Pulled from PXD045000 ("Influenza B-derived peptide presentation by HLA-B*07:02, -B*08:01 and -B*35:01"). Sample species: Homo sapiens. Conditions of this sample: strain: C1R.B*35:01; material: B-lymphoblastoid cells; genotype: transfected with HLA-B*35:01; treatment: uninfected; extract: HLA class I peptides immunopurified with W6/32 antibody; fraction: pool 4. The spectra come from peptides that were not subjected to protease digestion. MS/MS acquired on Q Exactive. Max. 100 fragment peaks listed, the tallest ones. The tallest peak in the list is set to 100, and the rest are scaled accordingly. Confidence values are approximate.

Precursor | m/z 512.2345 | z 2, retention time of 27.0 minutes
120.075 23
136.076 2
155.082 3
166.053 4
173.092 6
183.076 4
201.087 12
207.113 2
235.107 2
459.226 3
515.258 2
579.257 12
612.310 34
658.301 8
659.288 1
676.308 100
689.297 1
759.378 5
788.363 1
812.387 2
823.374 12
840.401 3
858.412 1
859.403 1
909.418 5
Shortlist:
1) EAFPGRAEM[Oxidation] [0.99]
Formula: C43H66N12O15S
Share of listed intensity explained: 83%
Organism: Homo sapiens
Order not fixed by the main ion series: E1-A2, G5-E8
Annotated peaks: 166.053 -> y1, 579.257 -> y5, 676.308 -> y6, 823.374 -> y7, 201.087 -> b2, 858.412 -> b8, 515.258 -> y5-CH4SO, 612.310 -> y6-CH4SO, 658.301 -> y6-H2O, 659.288 -> y6-NH3, 759.378 -> y7-CH4SO, 183.076 -> b2-H2O, 840.401 -> b8-H2O, 173.092 -> a2, 155.082 -> internal-PG